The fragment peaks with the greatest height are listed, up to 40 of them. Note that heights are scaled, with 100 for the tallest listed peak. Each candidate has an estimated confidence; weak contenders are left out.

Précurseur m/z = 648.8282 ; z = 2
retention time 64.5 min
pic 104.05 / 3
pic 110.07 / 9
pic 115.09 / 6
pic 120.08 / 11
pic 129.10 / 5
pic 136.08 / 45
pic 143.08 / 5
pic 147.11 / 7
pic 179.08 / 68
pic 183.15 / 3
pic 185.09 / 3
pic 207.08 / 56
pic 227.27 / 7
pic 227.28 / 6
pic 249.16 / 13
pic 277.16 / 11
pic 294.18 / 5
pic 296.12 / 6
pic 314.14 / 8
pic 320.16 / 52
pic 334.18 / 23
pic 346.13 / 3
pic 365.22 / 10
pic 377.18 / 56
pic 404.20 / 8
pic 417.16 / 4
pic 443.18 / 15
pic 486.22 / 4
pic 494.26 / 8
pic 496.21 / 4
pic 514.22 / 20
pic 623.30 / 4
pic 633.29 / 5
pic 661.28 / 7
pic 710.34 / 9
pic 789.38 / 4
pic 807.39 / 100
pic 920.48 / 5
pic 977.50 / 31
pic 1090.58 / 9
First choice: (carb)-YLGLPSEEAFK (confidence 90%)
Modifications: carbamylation on the N-terminus
Calculated mass: 1295.6398 Da
Explained intensity: 87%
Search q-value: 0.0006
Measured neutral mass: 1295.642 Da
Order taken from the database: none
Peak identities:
y(1) 147.11
y(2) 294.18
y(3) 365.22
y(4) 494.26
y(5) 623.30
y(6) 710.34
y(7) 807.39
y(7)++ 404.20
y(8) 920.48
y(9) 977.50
y(10) 1090.58
b(1) 207.08
b(2) 320.16
b(3) 377.18
y(1)-H2O 129.10
y(2)-NH3 277.16
y(7)-H2O 789.38
a(1) 179.08
PS internal 185.09
PSE-H2O internal 296.12
PSE internal 314.14
SEE internal 346.13
SEEA internal 417.16
PSEE internal 443.18
PSEEA internal 514.22
PSEEAF internal 661.28
imm. F 120.08
imm. Y 136.08

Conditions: The protein sample was treated with trypsin for digestion. Fragmentation: HCD.